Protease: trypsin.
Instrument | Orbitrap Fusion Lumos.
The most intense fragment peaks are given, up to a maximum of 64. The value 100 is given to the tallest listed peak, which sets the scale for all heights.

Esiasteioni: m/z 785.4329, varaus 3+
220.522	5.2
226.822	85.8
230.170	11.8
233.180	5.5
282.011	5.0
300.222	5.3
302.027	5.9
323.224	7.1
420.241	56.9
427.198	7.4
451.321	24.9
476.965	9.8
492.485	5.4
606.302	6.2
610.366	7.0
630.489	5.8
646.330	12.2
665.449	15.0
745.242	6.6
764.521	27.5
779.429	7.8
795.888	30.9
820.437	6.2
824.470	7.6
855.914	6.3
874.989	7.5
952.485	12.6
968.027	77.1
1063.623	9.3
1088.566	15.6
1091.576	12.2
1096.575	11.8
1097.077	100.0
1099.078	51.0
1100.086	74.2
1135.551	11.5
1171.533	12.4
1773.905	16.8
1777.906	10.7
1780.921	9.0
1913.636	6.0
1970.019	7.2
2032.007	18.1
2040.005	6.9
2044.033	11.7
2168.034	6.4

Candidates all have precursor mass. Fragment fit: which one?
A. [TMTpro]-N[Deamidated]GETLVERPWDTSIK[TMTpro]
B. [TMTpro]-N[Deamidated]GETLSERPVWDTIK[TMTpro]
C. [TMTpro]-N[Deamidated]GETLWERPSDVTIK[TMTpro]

The answer is C.

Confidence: confident, 99%
Explained peaks:
451.32 → y1
665.45 → y3
764.52 → y4
1063.62 → y7
610.37 → y8 2+
824.47 → y11 2+
874.99 → y12 2+
968.03 → y14 2+
420.24 → b1
606.30 → b3
820.44 → b5
1135.55 → b7
646.33 → b8 2+
795.89 → b11 2+
952.49 → b14 2+
779.43 → p-H2O 3+